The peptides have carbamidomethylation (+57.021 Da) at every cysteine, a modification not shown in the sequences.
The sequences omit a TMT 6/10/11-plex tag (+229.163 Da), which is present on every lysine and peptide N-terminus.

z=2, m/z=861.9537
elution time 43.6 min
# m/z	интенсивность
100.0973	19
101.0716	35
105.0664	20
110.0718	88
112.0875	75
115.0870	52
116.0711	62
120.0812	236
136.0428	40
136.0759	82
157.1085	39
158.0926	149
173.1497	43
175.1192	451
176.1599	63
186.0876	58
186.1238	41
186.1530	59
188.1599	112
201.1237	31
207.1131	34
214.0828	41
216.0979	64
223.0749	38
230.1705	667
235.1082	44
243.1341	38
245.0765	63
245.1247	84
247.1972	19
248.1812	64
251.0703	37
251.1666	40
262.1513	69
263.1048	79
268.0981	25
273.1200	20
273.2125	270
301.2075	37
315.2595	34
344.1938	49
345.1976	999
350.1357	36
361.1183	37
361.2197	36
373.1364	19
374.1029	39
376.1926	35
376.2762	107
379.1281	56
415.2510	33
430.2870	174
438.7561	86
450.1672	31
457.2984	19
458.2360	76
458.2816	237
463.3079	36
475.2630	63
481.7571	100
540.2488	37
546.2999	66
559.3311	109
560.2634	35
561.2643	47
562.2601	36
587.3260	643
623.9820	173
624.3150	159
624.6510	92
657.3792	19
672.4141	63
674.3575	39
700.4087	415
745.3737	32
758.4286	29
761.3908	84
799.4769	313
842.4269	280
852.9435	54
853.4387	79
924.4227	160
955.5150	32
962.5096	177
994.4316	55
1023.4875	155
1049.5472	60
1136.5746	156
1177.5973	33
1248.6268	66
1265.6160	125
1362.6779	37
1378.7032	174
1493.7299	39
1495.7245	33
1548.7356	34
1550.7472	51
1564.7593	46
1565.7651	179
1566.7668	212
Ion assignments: 175.1192 y1+ +R, 262.1513 y2+ +S, 361.2197 y3+ +V, 475.2630 y4+ +N, 546.2999 y5+ +A, 674.3575 y6+ +Q, 761.3908 y7+ +S, 924.4227 y8+ +M[Dioxidation], 1023.4875 y9+ +V, 1136.5746 y10+ +L, 1265.6160 y11+ +E, 1378.7032 y12+ +I, 345.1976 b1+ +D, 458.2816 b2+ +I, 587.3260 b3+ +E, 700.4087 b4+ +L, 799.4769 b5+ +V, 962.5096 b6+ +M[Dioxidation], 1049.5472 b7+ +S, 1177.5973 b8+ +Q, 1248.6268 b9+ +A, 1362.6779 b10+ +N, 157.1085 y1-H2O+, 158.0926 y1-NH3+, 245.1247 y2-NH3+, 344.1938 y3-NH3+, 458.2360 y4-NH3+, 430.2870 a2+, 559.3311 a3+, 672.4141 a4+, 852.9435 prec-H2O++, 853.4387 prec-NH3++, 186.0876 internal AN, 216.0979 internal SQ, 223.0749 internal M[Dioxidation]S-CO, 243.1341 internal IE, 251.0703 internal M[Dioxidation]S, 263.1048 internal VM[Dioxidation], 350.1357 internal VM[Dioxidation]S, 361.1183 internal M[Dioxidation]SQ-H2O, 376.1926 internal LVM[Dioxidation], 379.1281 internal M[Dioxidation]SQ, 450.1672 internal M[Dioxidation]SQA, 101.0716 immonium Q, 112.0875 immonium R-NH3, 230.1705 whole tag
Peptide call: DIELVM[Dioxidation]SQANVSR
Assignment confidence: fairly high, 90%
Mods: dioxidation on M6
Formula: C68[13C]4H124N19[15N]O26S
Calculated mass: 1721.8821 Da
Precursor error: +6.2 ppm
Bond coverage: 12 of 12
Organism: Mus musculus

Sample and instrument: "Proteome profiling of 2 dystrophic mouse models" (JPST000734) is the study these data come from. Sample from Mus musculus. Experimental condition: strain: C57BL/6 background; material: tibialis anterior muscle; health: mixed: healthy and Duchenne muscular dystrophy models; time: 16 weeks of age; multiplexed genotypes: wild type, mdx, mdx52 (3 mice each); fraction: IEF fraction 33. Proteolytic enzyme: trypsin. MS2 spectra: HCD, acquired on Q Exactive.